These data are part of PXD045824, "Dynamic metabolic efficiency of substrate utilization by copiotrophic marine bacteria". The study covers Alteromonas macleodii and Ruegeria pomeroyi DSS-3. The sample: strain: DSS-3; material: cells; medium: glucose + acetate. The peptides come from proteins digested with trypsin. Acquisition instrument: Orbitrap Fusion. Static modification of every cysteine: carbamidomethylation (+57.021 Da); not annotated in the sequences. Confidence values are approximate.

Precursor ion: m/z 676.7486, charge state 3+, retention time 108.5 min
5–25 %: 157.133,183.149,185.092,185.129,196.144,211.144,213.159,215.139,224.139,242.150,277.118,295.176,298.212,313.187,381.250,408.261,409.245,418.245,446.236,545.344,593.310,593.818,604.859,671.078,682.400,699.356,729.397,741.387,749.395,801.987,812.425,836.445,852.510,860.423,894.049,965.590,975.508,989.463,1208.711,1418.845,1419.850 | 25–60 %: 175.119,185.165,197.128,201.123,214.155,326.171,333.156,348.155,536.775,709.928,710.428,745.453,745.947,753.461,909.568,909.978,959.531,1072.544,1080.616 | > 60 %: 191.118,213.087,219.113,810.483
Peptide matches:
#1 QIALIAPIKDLGLHTVAVR (99%)
Mods: none; Chemical formula: C93H162N26O24; Calculated monoisotopic mass: 2027.2255 Da; Intensity explained: 32%; Bonds covered: 12 of 18; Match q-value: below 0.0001; Organism: Ruegeria pomeroyi; Neutral mass: 2027.224 Da; Order not shown by the fragments: Q1-I2, P7-I8, G12-L13, T15-V18
Ions assigned:
175.119: y1
214.155: a2
224.139: b2-H2O
242.150: b2
295.176: b3-H2O
298.212: int(IAL)
313.187: b3
408.261: b4-H2O
409.245: b4-NH3
418.245: y8-NH3^2
545.344: y5
604.859: y11^2
671.078: prec-NH3^3
682.400: y6
709.928: y13^2
710.428: y13^2+i
745.453: y14^2
801.987: y15^2
852.510: y8
894.049: y17^2
965.590: y9
1080.616: y10
1208.711: y11
1418.845: y13
1419.850: y13+i